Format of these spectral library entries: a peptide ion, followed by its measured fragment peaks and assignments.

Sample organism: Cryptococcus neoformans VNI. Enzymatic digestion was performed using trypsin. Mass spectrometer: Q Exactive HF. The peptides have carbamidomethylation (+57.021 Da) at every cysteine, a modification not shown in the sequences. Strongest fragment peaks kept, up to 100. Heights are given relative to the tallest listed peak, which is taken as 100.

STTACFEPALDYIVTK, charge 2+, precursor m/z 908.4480
```text
52.453=12
57.722=12
59.305=13
61.572=12
65.101=13
70.066=46 (imm. P)
72.081=36 (imm. V)
74.003=13
77.004=12
79.056=12
86.097=82 (imm. L/I)
97.760=12
120.081=28 (imm. F)
129.102=23 (y1-H2O)
133.043=15 (imm. C(cam))
136.076=15 (imm. Y)
147.113=30 (y1)
148.395=14
165.206=13
189.087=23 (b2)
191.118=18
194.981=13
212.116=14
223.653=14
226.118=17
229.119=14 (internal-LD)
232.075=22 (internal-AC)
248.160=29 (y2)
254.113=17
259.149=15
263.139=16
272.124=86 (b3-H2O)
290.134=33 (b3)
300.174=14
304.061=15
313.078=13
326.240=13
330.932=15
333.121=14 (internal-TAC)
334.143=13
341.217=15
343.160=100 (b4-H2O)
347.229=48 (y3)
361.171=27 (b4)
379.142=14 (internal-ACF)
437.148=40 (internal-CFE)
460.314=17 (y4)
485.181=16
591.224=15
609.233=14
712.049=36
712.114=18
728.367=17 (y12++)
738.397=18 (y6)
949.546=14
```
Confidence: 0.99